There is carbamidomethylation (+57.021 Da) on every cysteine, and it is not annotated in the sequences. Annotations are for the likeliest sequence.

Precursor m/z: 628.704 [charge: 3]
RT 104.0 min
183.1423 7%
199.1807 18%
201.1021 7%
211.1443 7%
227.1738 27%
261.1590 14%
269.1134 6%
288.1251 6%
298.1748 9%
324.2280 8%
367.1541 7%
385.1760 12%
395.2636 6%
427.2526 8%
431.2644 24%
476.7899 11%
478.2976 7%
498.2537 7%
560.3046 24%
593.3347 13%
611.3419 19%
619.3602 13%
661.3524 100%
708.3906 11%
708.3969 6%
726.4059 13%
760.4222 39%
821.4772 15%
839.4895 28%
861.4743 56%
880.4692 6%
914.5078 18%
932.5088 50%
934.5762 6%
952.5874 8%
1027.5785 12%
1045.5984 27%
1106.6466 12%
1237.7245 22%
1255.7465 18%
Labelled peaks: 261.1590 y_2 +NK | 431.2644 y_4 +GL | 560.3046 y_5 +E | 661.3524 y_6 +T | 760.4222 y_7 +V | 861.4743 y_8 +T | 932.5088 y_9 +A | 1045.5984 y_10 +L | 1255.7465 y_12 +PI | 227.1738 b_2 +LL | 427.2526 b_4 +AE | 726.4059 b_7 +TTP | 839.4895 b_8 +I | 952.5874 b_9 +L | 914.5078 y_9-18 | 1027.5785 y_10-18 | 1237.7245 y_12-18 | 619.3602 y_12-18^2 | 611.3419 b_6-18 | 708.3906 b_7-18 | 821.4772 b_8-18 | 934.5762 b_9-18 | 1106.6466 b_11-18 | 199.1807 a_2 | 211.1443 PI internal | 324.2280 PIL internal | 395.2636 PILA internal
Rank 1: LLAETTPILATVTEGLNK
Confidence in the match: secure
Modifications: none
Bond coverage: 12 of 17
Observed mass: 1883.090 Da
Order not fixed by the main ion series: A3-E4, G15-L16, N17-K18

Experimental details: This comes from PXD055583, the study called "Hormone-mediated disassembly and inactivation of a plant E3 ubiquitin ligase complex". The sample originates from Arabidopsis thaliana. Digested with trypsin. Instrument | TripleTOF 5600.